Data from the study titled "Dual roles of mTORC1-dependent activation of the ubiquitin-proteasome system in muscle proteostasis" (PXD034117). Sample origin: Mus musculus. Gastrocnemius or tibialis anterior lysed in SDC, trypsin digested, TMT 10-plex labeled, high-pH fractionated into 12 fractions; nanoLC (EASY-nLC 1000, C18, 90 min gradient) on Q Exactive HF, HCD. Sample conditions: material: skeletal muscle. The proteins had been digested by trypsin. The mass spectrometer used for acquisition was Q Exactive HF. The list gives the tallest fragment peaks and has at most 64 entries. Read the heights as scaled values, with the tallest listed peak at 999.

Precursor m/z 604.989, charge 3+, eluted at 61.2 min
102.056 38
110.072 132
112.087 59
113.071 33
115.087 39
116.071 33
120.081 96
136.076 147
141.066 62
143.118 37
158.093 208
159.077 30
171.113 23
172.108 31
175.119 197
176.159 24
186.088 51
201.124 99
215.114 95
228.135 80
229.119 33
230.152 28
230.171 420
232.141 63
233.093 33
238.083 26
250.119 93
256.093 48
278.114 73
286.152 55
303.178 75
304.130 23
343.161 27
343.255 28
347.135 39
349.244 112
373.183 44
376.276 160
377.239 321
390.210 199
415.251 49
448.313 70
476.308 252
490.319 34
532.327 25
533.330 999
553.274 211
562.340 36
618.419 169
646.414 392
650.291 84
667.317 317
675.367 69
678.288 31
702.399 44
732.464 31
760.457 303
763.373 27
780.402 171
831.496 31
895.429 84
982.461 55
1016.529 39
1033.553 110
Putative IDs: {"(+229.16)-FVGINASDINYSAGR": "99%"}
Modifications: a TMT 6/10/11-plex tag on the N-terminus; Formula: C77[13C]4H126N21[15N]O25; Calculated mass: 1811.9369 Da; Intensity explained: 86%; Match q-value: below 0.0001; Protein match: Prostaglandin reductase-3 (Ptgr3, Q8BGC4); Taxon: Mus musculus; Precursor neutral mass: 1811.945 Da; Residues whose order the peaks leave open: none
Assigned peaks: 112.087: Imm-R-NH3; 120.081: Imm-F; 136.076: Imm-Y; 141.066: int. AS-H2O; 143.118: int. GI-CO; 158.093: y1-NH3; 159.077: int. AS; 171.113: int. GI; 175.119: y1; 186.088: int. NA; 201.124: int. DI-CO; 215.114: y2-NH3; 228.135: int. IN; 229.119: int. DI; 230.171: tag ion; 232.141: y2; 250.119: int. NY-CO; 278.114: int. NY; 286.152: y3-NH3; 303.178: y3; 343.161: int. DIN; 349.244: a1; 373.183: y4-NH3; 377.239: b1; 390.210: y4; 448.313: a2; 476.308: b2; 533.330: b3; 553.274: y5; 618.419: a4; 646.414: b4; 650.291: y6-NH3; 667.317: y6; 732.464: a5; 760.457: b5; 763.373: y7-NH3; 780.402: y7; 831.496: b6; 895.429: y8; 982.461: y9; 1016.529: b8-NH3; 1033.553: b8